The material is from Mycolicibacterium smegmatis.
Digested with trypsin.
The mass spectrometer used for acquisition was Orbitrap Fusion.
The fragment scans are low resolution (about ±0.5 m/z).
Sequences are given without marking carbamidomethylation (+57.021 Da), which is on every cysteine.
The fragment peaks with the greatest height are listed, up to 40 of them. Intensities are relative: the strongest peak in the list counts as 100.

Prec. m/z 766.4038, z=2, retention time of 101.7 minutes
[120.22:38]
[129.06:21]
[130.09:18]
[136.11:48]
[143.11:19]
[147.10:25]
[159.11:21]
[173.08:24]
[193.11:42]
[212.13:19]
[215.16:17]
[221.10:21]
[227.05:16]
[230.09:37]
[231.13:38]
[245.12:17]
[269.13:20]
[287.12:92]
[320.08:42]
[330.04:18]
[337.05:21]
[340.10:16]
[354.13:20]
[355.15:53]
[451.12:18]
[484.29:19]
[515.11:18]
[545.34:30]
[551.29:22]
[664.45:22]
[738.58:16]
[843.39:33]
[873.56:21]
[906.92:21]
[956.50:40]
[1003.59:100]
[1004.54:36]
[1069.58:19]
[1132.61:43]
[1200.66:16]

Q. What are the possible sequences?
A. DNGIEPEIIQYLK
Reliability: 99%

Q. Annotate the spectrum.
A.
y1-H2O: 129.06
Y immonium: 136.11
y1: 147.10
b2-H2O: 212.13
b2: 230.09
b3-H2O: 269.13
b3: 287.12
y4: 551.29
y5: 664.45
y8: 1003.59
y8 isotope: 1004.54
y9: 1132.61

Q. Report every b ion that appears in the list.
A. b2 and b3.

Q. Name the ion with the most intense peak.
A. The peak at m/z 1003.59 is assigned to y8, which represents the last 8 residues (PEIIQYLK), charge 1+.